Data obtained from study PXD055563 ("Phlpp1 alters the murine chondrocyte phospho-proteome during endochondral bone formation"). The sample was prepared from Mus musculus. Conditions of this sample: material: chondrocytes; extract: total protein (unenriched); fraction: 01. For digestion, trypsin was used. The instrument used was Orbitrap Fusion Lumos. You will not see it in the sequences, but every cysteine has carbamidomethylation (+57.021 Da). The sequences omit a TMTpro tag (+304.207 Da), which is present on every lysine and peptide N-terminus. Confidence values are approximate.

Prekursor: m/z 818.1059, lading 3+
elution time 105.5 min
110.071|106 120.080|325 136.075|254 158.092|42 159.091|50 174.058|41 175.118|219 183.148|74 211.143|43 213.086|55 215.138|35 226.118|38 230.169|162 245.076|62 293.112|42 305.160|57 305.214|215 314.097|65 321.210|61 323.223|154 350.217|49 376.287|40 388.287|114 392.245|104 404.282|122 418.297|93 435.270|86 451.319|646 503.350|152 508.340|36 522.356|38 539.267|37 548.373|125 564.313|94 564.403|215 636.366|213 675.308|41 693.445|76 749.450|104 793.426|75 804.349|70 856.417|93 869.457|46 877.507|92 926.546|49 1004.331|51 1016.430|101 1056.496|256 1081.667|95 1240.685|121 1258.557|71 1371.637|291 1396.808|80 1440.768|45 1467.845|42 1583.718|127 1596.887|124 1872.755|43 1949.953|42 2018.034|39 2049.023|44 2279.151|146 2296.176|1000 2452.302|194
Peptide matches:
- VVPIRPDLSDAEYEELFR (prob. 99%)
PTMs: only the fixed ones; Formula: C105[13C]7H175N25[15N]2O34; Monoisotopic mass: 2451.2970 Da; Precursor error: -0.5 ppm; From protein: Gamma-glutamyl hydrolase (Ggh, Q9Z0L8); Position in protein: 70-87; Order not fixed by the main ion series: P3-R5, P6-D7, S9-D10, Y13-E14, L16-F17
Ions assigned: y1 (175.118) | y3 (435.270) | y4 (564.313) | y6 (856.417) | y8 (1056.496) | y10 (1258.557) | y11 (1371.637) | y13 (1583.718) | y16 (1949.953) | y17 (2049.023) | b1 (404.282) | b2 (503.350) | b7 (1081.667) | b10 (1396.808) | b11 (1467.845) | b12 (1596.887) | b15 (2018.034) | y1-NH3 (158.092) | y2-NH3 (305.160) | a1 (376.287) | precursor (2452.302) | F immonium (120.080) | Y immonium (136.075) | whole tag (305.214)
Likely interfering peptide: SPFLQVFNNSPDESSYYR (3+), giving b3 (636.366) | y5 (675.308) | b4 (749.450) | y6 (804.349) | b5 (877.507) | y8 (1016.430)